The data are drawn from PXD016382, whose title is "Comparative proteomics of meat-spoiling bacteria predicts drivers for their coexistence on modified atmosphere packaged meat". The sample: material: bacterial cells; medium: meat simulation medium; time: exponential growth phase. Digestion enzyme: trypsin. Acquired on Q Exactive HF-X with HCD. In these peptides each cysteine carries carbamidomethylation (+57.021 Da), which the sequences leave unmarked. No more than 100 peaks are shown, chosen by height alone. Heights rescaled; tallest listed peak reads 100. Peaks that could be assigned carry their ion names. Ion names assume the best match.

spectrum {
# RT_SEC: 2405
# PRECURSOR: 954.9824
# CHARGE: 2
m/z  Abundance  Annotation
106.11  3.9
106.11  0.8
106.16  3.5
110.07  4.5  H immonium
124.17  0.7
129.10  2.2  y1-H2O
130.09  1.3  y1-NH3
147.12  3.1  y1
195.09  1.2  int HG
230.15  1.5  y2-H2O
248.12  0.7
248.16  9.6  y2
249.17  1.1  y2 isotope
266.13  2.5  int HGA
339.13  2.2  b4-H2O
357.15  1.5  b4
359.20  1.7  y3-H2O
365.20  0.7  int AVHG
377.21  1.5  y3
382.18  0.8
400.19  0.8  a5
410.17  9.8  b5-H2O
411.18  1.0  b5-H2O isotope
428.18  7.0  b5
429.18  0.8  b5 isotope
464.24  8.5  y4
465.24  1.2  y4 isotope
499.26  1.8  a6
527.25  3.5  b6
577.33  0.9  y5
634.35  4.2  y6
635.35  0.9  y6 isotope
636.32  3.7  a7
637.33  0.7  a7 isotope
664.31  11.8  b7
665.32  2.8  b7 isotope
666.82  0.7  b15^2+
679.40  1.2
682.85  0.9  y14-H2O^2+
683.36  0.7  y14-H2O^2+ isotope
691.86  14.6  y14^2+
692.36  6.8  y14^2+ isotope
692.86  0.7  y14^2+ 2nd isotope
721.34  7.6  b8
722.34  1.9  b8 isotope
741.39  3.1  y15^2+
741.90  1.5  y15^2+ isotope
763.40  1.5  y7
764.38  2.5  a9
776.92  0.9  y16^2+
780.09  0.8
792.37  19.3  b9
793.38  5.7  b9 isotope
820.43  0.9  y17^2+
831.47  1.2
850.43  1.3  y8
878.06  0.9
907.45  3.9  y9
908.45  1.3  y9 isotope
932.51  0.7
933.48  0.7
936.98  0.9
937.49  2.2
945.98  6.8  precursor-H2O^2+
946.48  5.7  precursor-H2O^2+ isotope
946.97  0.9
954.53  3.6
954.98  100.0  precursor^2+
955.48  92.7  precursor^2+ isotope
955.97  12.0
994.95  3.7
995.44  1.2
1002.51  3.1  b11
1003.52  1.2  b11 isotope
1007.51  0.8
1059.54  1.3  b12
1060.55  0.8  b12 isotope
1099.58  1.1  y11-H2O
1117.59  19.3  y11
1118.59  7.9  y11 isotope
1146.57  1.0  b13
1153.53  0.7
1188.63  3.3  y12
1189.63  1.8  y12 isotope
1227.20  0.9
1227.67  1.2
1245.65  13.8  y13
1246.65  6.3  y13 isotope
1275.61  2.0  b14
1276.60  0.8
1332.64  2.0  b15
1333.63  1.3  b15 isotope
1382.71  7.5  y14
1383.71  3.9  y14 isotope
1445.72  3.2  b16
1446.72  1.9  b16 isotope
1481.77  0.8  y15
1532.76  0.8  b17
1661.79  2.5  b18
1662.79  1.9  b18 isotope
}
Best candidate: [Gln->pyro-Glu]-QGTSAVHGAPLGSEGISETK
Confidence: 0.99
Could also be: none found
PTMs: cyclisation to pyroglutamate on the N-terminus; Formula: C80H129N23O31; Monoisotopic mass: 1907.9225 Da; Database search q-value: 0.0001; Species: Brochothrix thermosphacta; Order not shown by the fragments: Q1-T3, P10-L11